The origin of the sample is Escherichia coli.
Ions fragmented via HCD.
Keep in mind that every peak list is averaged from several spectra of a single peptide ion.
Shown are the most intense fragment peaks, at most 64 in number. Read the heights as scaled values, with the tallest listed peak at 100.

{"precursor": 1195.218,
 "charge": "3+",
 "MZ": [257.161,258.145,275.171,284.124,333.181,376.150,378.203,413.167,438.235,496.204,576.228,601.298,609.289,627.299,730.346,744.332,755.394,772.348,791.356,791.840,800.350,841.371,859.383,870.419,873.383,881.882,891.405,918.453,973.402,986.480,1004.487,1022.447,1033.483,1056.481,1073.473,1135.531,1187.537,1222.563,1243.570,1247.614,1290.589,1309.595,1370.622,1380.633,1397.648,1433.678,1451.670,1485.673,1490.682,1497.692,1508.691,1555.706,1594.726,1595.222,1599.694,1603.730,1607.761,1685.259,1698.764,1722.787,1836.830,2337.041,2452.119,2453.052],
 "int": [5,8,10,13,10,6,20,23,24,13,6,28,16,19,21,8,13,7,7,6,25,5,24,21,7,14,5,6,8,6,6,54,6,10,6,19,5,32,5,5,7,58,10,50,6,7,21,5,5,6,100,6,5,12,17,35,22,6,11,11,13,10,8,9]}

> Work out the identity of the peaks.
y2-18 257.161 | y2-17 258.145 | y2 275.171 | PDA internal 284.124 | YPD internal 376.150 | b3 378.203 | PDAE internal 413.167 | y3 438.235 | y4 601.298 | PDAETI internal 627.299 | y5 730.346 | b7-18 772.348 | y6-18 841.371 | y6 859.383 | b8 891.405 | b9-18 986.480 | b9 1004.487 | y7 1022.447 | y8 1135.531 | y9 1222.563 | b11 1247.614 | y22^2 1290.589 | y10 1309.595 | y11 1380.633 | y24^2 1397.648 | b13 1433.678 | y12 1451.670 | y13-18 1490.682 | y26^2 1497.692 | y13 1508.691 | y28-18^2 1594.726 | y28-17^2 1595.222 | y28^2 1603.730 | y14 1607.761 | y29^2 1685.259 | y15 1722.787 | y16 1836.830 | y20 2337.041

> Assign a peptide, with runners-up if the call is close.
TLYPDAETIKN[Deamidated]GEWQNDVGAASSIYEEYYQK, probability 0.99